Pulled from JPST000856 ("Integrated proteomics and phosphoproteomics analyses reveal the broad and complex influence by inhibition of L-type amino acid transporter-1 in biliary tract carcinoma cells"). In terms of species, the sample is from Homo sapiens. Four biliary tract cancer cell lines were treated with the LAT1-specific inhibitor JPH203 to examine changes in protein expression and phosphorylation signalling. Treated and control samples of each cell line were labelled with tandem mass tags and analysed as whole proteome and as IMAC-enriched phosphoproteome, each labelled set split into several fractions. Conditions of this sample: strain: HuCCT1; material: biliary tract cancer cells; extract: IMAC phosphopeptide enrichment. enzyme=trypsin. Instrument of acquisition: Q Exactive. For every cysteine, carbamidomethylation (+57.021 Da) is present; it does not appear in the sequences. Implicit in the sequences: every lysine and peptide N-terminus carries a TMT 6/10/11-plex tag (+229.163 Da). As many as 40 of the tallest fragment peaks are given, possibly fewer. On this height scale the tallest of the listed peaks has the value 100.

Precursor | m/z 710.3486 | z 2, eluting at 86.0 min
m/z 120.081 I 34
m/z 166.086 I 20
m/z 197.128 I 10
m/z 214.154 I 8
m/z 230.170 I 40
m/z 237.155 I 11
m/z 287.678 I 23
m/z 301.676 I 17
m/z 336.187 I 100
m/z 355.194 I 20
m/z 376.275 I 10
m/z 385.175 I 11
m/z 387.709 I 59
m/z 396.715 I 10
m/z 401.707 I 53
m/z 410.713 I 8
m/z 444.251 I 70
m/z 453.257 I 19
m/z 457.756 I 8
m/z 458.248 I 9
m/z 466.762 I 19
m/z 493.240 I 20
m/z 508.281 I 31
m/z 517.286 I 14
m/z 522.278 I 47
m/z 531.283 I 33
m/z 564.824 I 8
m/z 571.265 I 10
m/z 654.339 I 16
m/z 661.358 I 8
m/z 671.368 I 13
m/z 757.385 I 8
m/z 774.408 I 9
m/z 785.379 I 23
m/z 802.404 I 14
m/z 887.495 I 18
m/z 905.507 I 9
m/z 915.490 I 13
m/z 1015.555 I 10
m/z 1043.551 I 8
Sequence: SRES[Phospho]MIQLF [almost certain]
PTMs: phosphorylation on S4; Molecular formula: C56[13C]4H100N14[15N]O20PS; Calculated mass: 1418.6832 Da; Mass error: -0.4 ppm; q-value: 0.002; Order not shown by the fragments: S1-S4, M5-Q7
Peaks accounted for: immonium F (120.081), y1 (166.086), cleaved tag (230.170), b4-H3PO4++ (336.187), b4++ (385.175), b5-H3PO4++ (401.707), b6-H3PO4++ (458.248), b7-H3PO4++ (522.278), b7++ (571.265), prec-H3PO4++ (661.358), b4-H3PO4 (671.368), b5-H3PO4 (802.404), b6-H3PO4 (915.490), b7-H3PO4 (1043.551)